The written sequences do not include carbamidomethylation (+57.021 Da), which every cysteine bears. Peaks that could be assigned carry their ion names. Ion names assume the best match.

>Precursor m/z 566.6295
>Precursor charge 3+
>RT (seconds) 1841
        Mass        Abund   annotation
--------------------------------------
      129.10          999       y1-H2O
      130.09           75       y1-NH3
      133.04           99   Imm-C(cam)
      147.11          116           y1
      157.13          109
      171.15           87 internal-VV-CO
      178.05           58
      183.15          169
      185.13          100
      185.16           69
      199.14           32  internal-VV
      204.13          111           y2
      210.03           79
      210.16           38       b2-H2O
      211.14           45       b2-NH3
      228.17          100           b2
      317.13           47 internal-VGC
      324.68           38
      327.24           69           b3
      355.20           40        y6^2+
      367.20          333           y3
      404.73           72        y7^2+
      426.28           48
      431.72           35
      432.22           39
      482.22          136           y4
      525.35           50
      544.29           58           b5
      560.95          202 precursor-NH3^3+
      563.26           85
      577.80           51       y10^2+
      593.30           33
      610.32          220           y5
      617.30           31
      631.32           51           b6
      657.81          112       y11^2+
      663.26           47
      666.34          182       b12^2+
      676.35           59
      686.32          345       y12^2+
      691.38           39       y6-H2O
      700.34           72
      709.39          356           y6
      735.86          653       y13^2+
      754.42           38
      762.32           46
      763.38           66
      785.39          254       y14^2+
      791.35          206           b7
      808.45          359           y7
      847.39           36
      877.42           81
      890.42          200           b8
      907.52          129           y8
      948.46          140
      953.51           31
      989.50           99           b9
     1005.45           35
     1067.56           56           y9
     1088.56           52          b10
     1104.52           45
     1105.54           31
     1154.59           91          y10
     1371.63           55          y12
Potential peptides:
1. KVVGCSCVVVKDYGK (confidence 99%)
Modifications: only the fixed ones
Formula: C73H124N20O22S2
Share of listed intensity explained: 79%
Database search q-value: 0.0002
Source protein: Small ribosomal subunit protein eS12 (RPS12, P25398)
Position in protein: 102-116
Taxon: Homo sapiens
Precursor neutral mass: 1696.867 Da
Stretches of unproven order: none

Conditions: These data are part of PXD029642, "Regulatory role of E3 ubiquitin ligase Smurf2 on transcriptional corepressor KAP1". This sample is of Homo sapiens origin. The study asks how the E3 ubiquitin ligase SMURF2 binds, ubiquitinates and regulates the transcriptional corepressor KAP1. FLAG-KAP1 was co-expressed in HEK293T cells with wild-type SMURF2, catalytically inactive SMURF2 (CG) or an empty MYC vector. FLAG-KAP1 complexes were immunoprecipitated and analysed by mass spectrometry to define the KAP1 interactome and its ubiquitination. Digest: trypsin. Acquisition details: instrument Q Exactive, fragmentation HCD.